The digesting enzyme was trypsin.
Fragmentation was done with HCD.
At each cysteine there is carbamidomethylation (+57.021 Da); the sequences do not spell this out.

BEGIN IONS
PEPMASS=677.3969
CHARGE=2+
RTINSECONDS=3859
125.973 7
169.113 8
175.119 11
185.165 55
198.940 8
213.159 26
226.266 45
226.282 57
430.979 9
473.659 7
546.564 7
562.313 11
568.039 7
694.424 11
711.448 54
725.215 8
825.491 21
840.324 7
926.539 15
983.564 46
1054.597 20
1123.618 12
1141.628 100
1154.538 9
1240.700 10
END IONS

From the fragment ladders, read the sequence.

The 2+ precursor ion, m/z 677.3969, has neutral mass 1352.779 Da.

Reading from the C-terminal end, the y series starts at water plus a proton (19.018):
y1 175.119: +156.101 = R
y(n) 711.448: +536.329 = unidentified residues
y(n) 825.491: +114.043 = N
y(n) 926.539: +101.048 = T
y(n) 983.564: +57.025 = G
y(n) 1054.597: +71.033 = A
y(n) 1141.628: +87.031 = S
y(n) 1240.700: +99.072 = V
Last y ion to whole peptide (MH+): 113.09 = L/I

From these steps alone: LVSAGTN[gap 536.329]R. L = Leu or Ile.

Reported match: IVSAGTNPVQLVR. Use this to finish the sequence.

536.329 = PVQLV (calculated 536.332)
Peptide mass: 1352.778 Da (calculated).

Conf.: almost certain
Peak labels:
ion	m/z
y1	175.119
a2	185.165
b2	213.159
y11-H2O++	562.313
y6-NH3	694.424
y6	711.448
y7	825.491
y8	926.539
y9	983.564
y10	1054.597
y11-H2O	1123.618
y11	1141.628
y12	1240.700